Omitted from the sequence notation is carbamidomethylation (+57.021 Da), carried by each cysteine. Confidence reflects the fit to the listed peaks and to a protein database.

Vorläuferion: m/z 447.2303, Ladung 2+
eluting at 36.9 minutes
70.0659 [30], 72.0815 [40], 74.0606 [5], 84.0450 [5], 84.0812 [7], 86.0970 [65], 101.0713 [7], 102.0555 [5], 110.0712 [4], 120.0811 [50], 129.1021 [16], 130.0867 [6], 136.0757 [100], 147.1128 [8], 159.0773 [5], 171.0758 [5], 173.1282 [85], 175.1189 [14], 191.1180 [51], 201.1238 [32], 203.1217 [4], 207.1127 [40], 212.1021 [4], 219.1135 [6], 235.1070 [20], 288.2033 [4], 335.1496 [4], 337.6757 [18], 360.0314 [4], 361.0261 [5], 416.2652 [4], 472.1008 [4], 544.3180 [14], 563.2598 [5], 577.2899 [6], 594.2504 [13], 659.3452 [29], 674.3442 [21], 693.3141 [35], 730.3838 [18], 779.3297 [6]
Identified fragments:
  136.0757 immonium Y
  86.0970 immonium L/I
  207.1127 a2
  659.3452 y5
  235.1070 b2
  730.3838 y6
  175.1189 y1
  544.3180 y4
  101.0713 immonium Q
  84.0450 immonium Q-NH3
  416.2652 y3
  288.2033 y2
Putative peptide: YADQQLR
Est. probability: 0.90
Other candidates: none in contention
Modified residues: none; Calculated mass: 892.4403 Da; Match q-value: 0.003; Observed mass: 892.446 Da

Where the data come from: The digestion used trypsin. MS/MS acquired on Q Exactive.